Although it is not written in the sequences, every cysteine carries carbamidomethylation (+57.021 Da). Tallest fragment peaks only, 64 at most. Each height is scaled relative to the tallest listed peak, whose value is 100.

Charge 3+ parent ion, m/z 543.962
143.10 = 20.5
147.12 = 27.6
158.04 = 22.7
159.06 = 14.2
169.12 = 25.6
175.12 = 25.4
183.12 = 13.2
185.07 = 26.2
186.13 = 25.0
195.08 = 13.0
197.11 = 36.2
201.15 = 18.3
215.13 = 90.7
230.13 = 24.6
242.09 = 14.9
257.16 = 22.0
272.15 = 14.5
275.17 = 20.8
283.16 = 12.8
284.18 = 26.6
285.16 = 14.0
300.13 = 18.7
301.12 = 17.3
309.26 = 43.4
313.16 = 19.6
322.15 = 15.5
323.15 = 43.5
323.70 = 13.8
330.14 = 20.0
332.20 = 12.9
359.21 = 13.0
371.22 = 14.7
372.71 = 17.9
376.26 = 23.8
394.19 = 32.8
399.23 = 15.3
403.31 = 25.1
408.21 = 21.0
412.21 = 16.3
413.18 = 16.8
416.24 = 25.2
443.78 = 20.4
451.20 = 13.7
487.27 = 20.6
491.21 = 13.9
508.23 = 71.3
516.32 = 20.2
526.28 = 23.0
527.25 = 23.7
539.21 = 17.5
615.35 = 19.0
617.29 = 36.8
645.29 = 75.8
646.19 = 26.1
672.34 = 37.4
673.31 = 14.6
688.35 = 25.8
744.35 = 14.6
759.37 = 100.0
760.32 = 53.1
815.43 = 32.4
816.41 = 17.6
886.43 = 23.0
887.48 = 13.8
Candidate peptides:
1) (+27.99)-GVHEGHVAAEVIAGKK, 90%
Modified residues: formylation on the N-terminus
Elemental formula: C71H116N22O22
Monoisotopic mass: 1628.8635 Da
Matched intensity: 39%
Cleavages seen: 12 of 15
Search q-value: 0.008
From protein: Dihydrolipoyl dehydrogenase (lpdA, P0A9P2)
Position in protein: 324-339
Protein's organism: Escherichia coli
Order not fixed by the main ion series: G1-V2, G5-H6
Explained peaks: y1 = 147.12 | b2 = 185.07 | y2-H2O = 257.16 | y2 = 275.17 | b3 = 322.15 | b6²⁺ = 323.15 | y3 = 332.20 | b7²⁺ or y7²⁺ = 372.71 | y12³⁺ = 394.19 | b8-H2O²⁺ or y8-H2O²⁺ = 399.23 | y4 = 403.31 | b8²⁺ or y8²⁺ = 408.21 | y9²⁺ or b9²⁺ = 443.78 | b4 = 451.20 | b5 or b10²⁺ = 508.23 | y5 = 516.32 | y6 = 615.35 | a6 = 617.29 | b6 = 645.29 | b6+i = 646.19 | b7 = 744.35 | b8 or y8 = 815.43 | b9 = 886.43 | b9+i = 887.48

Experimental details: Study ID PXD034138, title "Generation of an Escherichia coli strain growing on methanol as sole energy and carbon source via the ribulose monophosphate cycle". Biological source: Escherichia coli. The sample: material: cells. Protease: trypsin. Which instrument? Orbitrap Fusion Lumos. Fragment m/z values are accurate only to about 0.5.